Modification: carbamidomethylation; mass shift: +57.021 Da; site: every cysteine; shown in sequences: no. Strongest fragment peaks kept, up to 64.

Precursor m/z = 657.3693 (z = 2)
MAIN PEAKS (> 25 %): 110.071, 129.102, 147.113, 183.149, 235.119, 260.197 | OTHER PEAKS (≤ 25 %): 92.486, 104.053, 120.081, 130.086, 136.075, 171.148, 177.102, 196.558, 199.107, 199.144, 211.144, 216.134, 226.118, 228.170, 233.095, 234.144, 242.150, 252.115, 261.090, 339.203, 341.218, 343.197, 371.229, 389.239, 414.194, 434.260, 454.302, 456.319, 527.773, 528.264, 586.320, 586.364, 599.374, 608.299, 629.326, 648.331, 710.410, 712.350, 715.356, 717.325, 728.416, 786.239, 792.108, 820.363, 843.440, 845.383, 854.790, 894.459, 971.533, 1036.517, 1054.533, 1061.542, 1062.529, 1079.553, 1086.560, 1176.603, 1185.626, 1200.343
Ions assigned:
129.102	y1-H2O
147.113	y1
260.197	y2
599.374	y5
1086.560	y9
130.086	y1-NH3
1054.533	b9
211.144	b2-NH3
1185.626	y10
728.416	y6
843.440	y7
715.356	b6
343.197	b3
228.170	b2
389.239	y3
710.410	y6-H2O
971.533	y8
586.320	b5
371.229	y3-H2O
1036.517	b9-H2O
527.773	b9²⁺
Possible peptides:
  KVDKDEPLELK (99%)
Mods: none
Chemical formula: C58H100N14O20
Monoisotopic mass: 1312.7238 Da
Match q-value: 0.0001
Precursor neutral mass: 1312.724 Da
Stretches of unproven order: P7-L8

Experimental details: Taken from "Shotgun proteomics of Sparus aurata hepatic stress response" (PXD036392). Organism(s): Sparus aurata. Recorded for this sample: material: liver; trial: net handling; time: 45 days. The digesting enzyme was trypsin. Acquisition instrument: Q Exactive.